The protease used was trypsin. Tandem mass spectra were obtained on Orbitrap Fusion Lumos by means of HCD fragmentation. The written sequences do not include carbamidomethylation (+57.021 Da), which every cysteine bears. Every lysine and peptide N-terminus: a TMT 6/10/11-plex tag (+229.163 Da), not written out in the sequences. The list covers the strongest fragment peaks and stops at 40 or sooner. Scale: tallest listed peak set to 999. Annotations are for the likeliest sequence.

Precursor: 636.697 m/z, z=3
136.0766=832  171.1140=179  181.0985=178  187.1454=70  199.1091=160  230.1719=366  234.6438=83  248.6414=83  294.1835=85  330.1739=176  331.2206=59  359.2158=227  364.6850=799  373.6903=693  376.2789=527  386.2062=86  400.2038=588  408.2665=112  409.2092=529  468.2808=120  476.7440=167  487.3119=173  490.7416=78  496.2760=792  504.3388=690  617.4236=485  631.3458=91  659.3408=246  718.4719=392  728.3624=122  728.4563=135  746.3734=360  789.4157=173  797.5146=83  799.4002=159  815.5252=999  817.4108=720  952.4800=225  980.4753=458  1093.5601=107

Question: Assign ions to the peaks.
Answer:
136.0766 Y immonium
171.1140 int(PT-CO)
181.0985 int(PT-H2O)
199.1091 int(PT)
230.1719 intact tag
248.6414 b2++
330.1739 b3++
331.2206 a1
359.2158 b1
364.6850 b4-H2O++
373.6903 b4++
376.2789 y1
400.2038 b5-H2O++
408.2665 y5++
409.2092 b5++
468.2808 a2
487.3119 y2-NH3
490.7416 b6++
496.2760 b2
504.3388 y2
617.4236 y3
631.3458 a3
659.3408 b3
718.4719 y4
728.3624 b4-H2O
746.3734 b4
789.4157 a5
797.5146 y5-H2O
799.4002 b5-H2O
815.5252 y5
817.4108 b5
952.4800 a6
980.4753 b6
1093.5601 b7

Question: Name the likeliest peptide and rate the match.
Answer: EHYSAYLPTLQK [secure, 99%]